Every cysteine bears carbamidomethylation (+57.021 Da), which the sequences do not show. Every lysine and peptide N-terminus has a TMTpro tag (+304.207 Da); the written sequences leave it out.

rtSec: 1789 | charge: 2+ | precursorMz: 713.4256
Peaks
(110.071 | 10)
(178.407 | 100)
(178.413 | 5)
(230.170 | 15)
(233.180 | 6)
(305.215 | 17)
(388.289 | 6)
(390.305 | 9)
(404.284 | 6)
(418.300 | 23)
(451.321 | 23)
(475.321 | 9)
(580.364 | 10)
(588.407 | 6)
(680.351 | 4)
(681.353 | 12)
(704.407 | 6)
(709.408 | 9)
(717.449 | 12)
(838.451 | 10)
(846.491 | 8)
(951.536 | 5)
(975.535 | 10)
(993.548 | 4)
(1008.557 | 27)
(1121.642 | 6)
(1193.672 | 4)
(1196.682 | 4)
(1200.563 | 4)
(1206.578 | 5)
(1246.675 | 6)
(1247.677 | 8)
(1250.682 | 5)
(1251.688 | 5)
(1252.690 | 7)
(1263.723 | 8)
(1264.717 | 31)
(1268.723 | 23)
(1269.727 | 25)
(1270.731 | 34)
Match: IGLEEEK (0.99)
Modified residues: only the fixed ones
Monoisotopic mass: 1424.8372 Da
Bonds covered: 6 of 6
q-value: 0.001
Taxon: Homo sapiens
Observed mass: 1424.837 Da
Order taken from the database: none
Fragment matches:
- intact tag, 305.215
- a1, 390.305
- b1, 418.300
- y1, 451.321
- b2, 475.321
- y2, 580.364
- b3, 588.407
- y3, 709.408
- b4, 717.449
- y4, 838.451
- b5, 846.491
- y5, 951.536
- b6, 975.535
- y6, 1008.557

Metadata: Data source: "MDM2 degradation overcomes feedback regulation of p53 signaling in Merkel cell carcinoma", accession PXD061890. Sample from Homo sapiens. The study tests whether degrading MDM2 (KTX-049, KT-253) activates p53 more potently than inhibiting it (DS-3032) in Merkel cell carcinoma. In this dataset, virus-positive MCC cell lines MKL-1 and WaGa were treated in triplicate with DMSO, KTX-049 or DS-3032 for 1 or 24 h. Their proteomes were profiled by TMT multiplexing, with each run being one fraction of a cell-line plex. Proteins were proteolysed with trypsin. The mass spectrometer used was Orbitrap Fusion Lumos, with HCD as the fragmentation method.